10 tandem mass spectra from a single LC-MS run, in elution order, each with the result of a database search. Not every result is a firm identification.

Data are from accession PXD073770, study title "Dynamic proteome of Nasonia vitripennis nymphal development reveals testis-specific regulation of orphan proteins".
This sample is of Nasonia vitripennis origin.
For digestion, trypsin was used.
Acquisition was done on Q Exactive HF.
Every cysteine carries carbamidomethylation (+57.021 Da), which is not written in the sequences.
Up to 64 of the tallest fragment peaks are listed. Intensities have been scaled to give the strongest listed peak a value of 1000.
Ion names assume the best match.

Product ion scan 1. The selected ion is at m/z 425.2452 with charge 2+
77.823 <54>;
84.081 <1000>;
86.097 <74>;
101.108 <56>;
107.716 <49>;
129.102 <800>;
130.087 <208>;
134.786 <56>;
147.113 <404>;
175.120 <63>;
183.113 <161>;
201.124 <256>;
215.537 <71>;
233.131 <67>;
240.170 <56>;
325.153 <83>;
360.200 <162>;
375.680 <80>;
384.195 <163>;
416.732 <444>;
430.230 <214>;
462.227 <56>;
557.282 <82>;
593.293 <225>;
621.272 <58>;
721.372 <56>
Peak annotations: 147.113 = y1 +K | 430.230 = y4 +GPE | 593.293 = y5 +Y | 129.102 = y1-H2O | 130.087 = y1-NH3 | 240.170 = b2-NH3 | 101.108 = a1 | 416.732 = p-NH3²⁺ | 84.081 = imm K-NH3
Likeliest peptide: KKYGPEK (95%)

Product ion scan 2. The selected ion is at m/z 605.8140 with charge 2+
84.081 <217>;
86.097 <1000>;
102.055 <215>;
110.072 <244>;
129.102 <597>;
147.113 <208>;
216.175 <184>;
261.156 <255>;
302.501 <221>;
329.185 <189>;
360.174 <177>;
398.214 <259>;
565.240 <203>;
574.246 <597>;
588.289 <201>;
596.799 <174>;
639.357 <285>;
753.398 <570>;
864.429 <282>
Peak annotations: 147.113 = y1 +K | 261.156 = y2 +N | 398.214 = y3 +H | 639.357 = y6 +GAL | 753.398 = y7 +N | 129.102 = y1-H2O | 864.429 = y8-NH3 | 102.055 = a1 | 84.081 = imm K-NH3 | 86.097 = imm L/I | 110.072 = imm H
Likeliest peptide: ESLQNGALHNK (99%)

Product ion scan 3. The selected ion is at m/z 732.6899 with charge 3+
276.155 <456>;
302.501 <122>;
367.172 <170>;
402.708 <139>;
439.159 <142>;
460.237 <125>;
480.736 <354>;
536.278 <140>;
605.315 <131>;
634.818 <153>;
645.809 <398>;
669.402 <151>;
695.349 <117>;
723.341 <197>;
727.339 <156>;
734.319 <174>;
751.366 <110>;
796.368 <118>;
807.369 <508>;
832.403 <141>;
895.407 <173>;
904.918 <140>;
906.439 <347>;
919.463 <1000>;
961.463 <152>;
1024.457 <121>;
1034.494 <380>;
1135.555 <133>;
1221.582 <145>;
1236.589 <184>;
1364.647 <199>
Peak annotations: 276.155 = y2 +KE | 605.315 = y5 +ESL | 807.369 = y7 +SD | 906.439 = y8 +V | 1034.494 = y9 +Q | 1135.555 = y10 +T | 1236.589 = y11 +T | 1364.647 = y12 +Q | 367.172 = b7²⁺ | 832.403 = b8 +V | 480.736 = b9²⁺ +Q | 645.809 = b12²⁺ +TTQ | 695.349 = b13²⁺ +V | 796.368 = b15²⁺ +SD | 895.407 = b17-H2O²⁺
Likeliest peptide: KGSAHDHVQTTQVSDESLKE (90%)

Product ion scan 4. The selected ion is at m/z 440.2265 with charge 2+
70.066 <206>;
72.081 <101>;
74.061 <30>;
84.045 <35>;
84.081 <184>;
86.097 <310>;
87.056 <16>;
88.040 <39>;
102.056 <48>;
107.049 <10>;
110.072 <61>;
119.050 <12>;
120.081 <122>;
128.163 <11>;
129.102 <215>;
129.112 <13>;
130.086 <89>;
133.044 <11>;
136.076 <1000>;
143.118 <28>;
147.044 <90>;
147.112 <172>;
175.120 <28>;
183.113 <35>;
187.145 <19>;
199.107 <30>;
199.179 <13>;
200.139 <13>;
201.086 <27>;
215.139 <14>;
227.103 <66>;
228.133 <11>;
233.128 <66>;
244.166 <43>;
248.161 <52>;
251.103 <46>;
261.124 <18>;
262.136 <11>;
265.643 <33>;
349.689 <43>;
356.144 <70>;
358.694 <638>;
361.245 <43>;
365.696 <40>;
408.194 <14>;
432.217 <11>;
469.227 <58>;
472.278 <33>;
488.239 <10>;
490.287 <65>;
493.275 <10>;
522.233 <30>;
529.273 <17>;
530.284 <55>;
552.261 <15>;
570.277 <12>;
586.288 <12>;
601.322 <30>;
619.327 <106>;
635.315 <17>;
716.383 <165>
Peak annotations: 147.112 = y1 +K | 248.161 = y2 +T | 361.245 = y3 +L | 490.287 = y4 +E | 619.327 = y5 +E | 716.383 = y6 +P | 358.694 = y6²⁺ | 261.124 = b2 +YP | 129.102 = y1-H2O | 130.086 = y1-NH3 | 472.278 = y4-H2O | 601.322 = y5-H2O | 349.689 = y6-H2O²⁺ | 233.128 = a2 | 187.145 = internal LT-CO | 199.107 = internal PE-CO | 215.139 = internal LT | 227.103 = internal PE | 356.144 = internal PEE | 469.227 = internal PEEL | 570.277 = internal PEELT | 70.066 = imm P | 74.061 = imm T | 84.045 = imm E-H2O | 84.081 = imm K-NH3 | 86.097 = imm L/I | 102.056 = imm E | 136.076 = imm Y
Likeliest peptide: YPEELTK (50%); YPEEITK (50%)
Mass alone cannot separate the I and L versions.

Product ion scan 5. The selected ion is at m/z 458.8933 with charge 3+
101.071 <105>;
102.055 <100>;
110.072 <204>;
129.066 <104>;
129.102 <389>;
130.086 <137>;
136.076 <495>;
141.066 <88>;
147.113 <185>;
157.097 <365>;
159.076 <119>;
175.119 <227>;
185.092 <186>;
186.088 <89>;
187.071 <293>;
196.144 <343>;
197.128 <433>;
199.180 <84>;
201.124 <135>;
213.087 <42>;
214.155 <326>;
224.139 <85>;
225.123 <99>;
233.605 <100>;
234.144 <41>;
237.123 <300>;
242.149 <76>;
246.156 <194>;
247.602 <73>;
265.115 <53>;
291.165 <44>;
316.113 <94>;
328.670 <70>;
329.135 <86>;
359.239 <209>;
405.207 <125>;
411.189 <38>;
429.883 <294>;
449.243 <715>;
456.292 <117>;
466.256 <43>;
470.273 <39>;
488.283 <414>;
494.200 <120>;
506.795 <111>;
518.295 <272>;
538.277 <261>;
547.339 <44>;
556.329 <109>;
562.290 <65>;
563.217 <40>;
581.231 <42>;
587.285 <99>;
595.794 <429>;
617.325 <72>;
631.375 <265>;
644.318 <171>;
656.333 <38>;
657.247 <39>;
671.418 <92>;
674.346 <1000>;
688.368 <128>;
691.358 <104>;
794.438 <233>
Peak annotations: 147.113 = y1 +K | 234.144 = y2 +S | 291.165 = y3 +G | 405.207 = y4 +N | 518.295 = y5 +L | 631.375 = y6 +I | 794.438 = y7 +Y | 466.256 = y8²⁺ +H | 538.277 = y10²⁺ +GS | 595.794 = y11²⁺ +D | 644.318 = y12²⁺ +P | 429.883 = y12³⁺ | 185.092 = b2 +SP | 581.231 = b6 | 129.102 = y1-H2O | 130.086 = y1-NH3 | 587.285 = y11-NH3²⁺ | 563.217 = b6-H2O | 157.097 = a2 | 494.200 = internal PDGSH | 110.072 = imm H | 136.076 = imm Y
Likeliest peptide: SPDGSHYILNGSK (99%)

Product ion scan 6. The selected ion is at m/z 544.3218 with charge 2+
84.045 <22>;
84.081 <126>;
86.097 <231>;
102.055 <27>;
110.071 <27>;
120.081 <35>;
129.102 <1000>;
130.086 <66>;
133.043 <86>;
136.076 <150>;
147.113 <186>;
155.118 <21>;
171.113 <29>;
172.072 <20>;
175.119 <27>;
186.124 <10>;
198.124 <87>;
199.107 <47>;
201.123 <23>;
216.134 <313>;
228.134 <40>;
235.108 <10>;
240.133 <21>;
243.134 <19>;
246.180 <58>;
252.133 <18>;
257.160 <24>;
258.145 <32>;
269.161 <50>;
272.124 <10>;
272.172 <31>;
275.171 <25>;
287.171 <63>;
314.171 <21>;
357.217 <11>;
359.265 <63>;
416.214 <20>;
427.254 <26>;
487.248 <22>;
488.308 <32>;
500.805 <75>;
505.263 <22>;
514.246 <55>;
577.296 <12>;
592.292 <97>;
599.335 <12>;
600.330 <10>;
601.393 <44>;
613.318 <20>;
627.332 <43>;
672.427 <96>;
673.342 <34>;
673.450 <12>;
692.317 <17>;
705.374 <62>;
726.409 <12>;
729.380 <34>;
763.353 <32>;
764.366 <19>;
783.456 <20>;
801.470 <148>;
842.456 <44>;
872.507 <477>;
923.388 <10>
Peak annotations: 147.113 = y1 +K | 246.180 = y2 +V | 359.265 = y3 +L | 488.308 = y4 +E | 601.393 = y5 +L | 672.427 = y6 +A | 801.470 = y7 +E | 872.507 = y8 +A | 500.805 = y9²⁺ +K | 216.134 = b2 +SK | 287.171 = b3 +A | 416.214 = b4 +E | 487.248 = b5 +A | 600.330 = b6 +L | 729.380 = b7 +E | 842.456 = b8 +L | 129.102 = y1-H2O | 130.086 = y1-NH3 | 783.456 = y7-H2O | 198.124 = b2-H2O | 199.107 = b2-NH3 | 269.161 = b3-H2O | 243.134 = internal LE | 272.124 = internal AEA | 314.171 = internal EAL | 427.254 = internal ALEL | 84.045 = imm E-H2O | 84.081 = imm K-NH3 | 86.097 = imm L/I | 102.055 = imm E
Likeliest peptide: SKAEALELVK (99%)
Probably co-isolated: YGKDIDACLSTEQK, 3+, precursor 543.26. Ions: 275.171 = y2 | 505.263 = y4 | 577.296 = b5 | 592.292 = y5 | 705.374 = y6 | 923.388 = b8

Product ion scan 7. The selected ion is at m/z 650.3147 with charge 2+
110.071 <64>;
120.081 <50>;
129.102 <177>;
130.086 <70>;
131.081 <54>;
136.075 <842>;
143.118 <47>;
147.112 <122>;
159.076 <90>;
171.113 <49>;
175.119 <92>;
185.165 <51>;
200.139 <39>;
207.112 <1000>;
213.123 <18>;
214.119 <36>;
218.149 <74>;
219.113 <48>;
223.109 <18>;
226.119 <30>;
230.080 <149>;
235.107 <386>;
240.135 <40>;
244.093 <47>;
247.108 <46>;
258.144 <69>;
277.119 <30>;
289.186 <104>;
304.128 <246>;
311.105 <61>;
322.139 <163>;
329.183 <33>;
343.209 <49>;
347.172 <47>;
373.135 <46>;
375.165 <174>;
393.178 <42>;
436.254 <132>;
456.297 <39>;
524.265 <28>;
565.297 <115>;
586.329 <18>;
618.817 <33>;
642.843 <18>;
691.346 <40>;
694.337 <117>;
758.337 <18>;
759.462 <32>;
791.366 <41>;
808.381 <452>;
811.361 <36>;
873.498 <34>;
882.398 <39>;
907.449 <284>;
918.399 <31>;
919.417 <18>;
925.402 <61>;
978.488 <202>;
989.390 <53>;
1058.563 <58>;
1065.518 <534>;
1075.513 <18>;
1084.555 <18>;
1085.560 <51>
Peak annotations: 147.112 = y1 +K | 218.149 = y2 +A | 289.186 = y3 +A | 436.254 = y4 +F | 565.297 = y5 +E | 694.337 = y6 +E | 808.381 = y7 +N | 907.449 = y8 +V | 978.488 = y9 +A | 1065.518 = y10 +S | 235.107 = b2 +AY | 322.139 = b3 +S | 393.178 = b4 +A | 129.102 = y1-H2O | 130.086 = y1-NH3 | 200.139 = y2-H2O | 304.128 = b3-H2O | 375.165 = b4-H2O | 207.112 = a2 | 131.081 = internal SA-CO | 143.118 = internal AV-CO | 159.076 = internal SA | 171.113 = internal AV | 214.119 = internal VN | 219.113 = internal FA | 240.135 = internal SAV-H2O | 244.093 = internal NE | 258.144 = internal SAV | 277.119 = internal EF | 373.135 = internal NEE | 120.081 = imm F | 136.075 = imm Y
Likeliest peptide: AYSAVNEEFAAK (99%)

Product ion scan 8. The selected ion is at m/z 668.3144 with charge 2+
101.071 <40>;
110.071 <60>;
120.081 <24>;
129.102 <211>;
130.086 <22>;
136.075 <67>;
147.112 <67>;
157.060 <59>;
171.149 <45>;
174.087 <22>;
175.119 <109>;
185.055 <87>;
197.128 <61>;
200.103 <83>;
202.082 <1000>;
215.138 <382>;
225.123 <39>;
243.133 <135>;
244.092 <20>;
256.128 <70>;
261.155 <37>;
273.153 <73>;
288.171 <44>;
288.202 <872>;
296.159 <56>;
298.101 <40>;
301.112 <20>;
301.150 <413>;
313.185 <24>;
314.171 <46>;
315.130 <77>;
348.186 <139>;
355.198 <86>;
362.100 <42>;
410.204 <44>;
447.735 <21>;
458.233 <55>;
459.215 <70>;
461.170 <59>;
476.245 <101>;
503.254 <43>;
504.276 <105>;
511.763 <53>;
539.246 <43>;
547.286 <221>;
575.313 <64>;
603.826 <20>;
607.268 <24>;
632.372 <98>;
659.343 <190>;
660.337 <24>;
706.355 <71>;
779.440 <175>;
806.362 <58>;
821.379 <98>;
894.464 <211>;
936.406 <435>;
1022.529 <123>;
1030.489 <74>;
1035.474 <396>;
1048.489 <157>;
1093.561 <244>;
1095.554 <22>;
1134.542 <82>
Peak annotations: 147.112 = y1 +K | 261.155 = y2 +N | 348.186 = y3 +S | 476.245 = y4 +Q | 575.313 = y5 +V | 706.355 = y6 +M | 821.379 = y7 +D | 936.406 = y8 +D | 1035.474 = y9 +V | 1134.542 = y10 +V | 202.082 = b2 +SN | 301.150 = b3 +V | 129.102 = y1-H2O | 130.086 = y1-NH3 | 458.233 = y4-H2O | 459.215 = y4-NH3 | 185.055 = b2-NH3 | 174.087 = a2 | 273.153 = a3 | 313.185 = internal NVV | 314.171 = internal VVD | 362.100 = internal DDM | 461.170 = internal VDDM | 101.071 = imm Q
Likeliest peptide: SNVVDDMVQSNK (99%)

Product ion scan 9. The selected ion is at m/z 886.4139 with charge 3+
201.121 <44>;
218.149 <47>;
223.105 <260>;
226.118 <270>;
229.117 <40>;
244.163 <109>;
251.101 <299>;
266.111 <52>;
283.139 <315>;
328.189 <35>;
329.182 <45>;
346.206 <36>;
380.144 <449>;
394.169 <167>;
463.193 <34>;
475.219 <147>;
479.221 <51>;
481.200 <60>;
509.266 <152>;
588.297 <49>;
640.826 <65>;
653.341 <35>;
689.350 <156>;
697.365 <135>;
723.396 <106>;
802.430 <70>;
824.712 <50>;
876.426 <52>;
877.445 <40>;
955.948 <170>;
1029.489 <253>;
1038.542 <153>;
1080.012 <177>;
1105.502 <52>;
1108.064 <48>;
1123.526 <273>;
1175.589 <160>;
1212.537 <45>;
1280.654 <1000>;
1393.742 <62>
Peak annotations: 218.149 = y2 +AK | 346.206 = y3 +Q | 509.266 = y4 +Y | 723.396 = y6 +TL | 1038.542 = y9 +DTV | 1175.589 = y10 +H | 588.297 = y10²⁺ | 955.948 = y17²⁺ | 1029.489 = y18²⁺ +F | 1080.012 = y19²⁺ +T | 1123.526 = y20²⁺ +S | 201.121 = y2-NH3 | 329.182 = y3-NH3 | 266.111 = b3-H2O | 394.169 = b4-H2O | 481.200 = b5-H2O | 283.139 = internal GPQ
Likeliest peptide: EGPQSTFCNSGGFIHDTVTLYQAK (90%)

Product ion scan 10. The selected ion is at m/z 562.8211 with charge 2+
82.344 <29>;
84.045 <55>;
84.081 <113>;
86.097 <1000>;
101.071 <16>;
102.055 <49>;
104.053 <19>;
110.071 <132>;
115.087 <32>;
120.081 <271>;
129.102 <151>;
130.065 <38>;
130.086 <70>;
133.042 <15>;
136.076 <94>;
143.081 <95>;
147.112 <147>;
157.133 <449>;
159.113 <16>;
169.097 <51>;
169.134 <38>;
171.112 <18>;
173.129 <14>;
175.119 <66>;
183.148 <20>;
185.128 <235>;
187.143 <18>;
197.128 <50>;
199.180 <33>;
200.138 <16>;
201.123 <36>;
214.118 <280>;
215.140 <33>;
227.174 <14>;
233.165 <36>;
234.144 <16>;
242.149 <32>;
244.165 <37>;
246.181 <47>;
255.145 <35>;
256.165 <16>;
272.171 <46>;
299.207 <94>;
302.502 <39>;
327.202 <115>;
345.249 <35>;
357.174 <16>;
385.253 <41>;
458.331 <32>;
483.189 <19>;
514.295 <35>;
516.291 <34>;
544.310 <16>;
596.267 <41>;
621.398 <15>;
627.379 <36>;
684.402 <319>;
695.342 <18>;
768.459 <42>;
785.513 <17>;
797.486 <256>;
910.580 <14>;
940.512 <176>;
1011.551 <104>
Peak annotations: 147.112 = y1 +K | 246.181 = y2 +V | 345.249 = y3 +V | 458.331 = y4 +L | 621.398 = y5 +Y | 768.459 = y6 +F | 940.512 = y8 +GD | 1011.551 = y9 +A | 185.128 = b2 +LA | 242.149 = b3 +G | 357.174 = b4 +D | 129.102 = y1-H2O | 130.086 = y1-NH3 | 157.133 = a2 | 483.189 = internal GDFY | 84.081 = imm K-NH3 | 86.097 = imm L/I | 120.081 = imm F | 136.076 = imm Y
Likeliest peptide: LAGDFYLVVK (99%)
Probably co-isolated: AAAIIGIEIPR, 2+, precursor 562.35. Ions: 143.081 = b2 | 175.119 = y1 | 214.118 = b3 | 272.171 = y2 | 327.202 = b4 | 385.253 = y3 | 514.295 = y4 | 627.379 = y5 | 684.402 = y6 | 797.486 = y7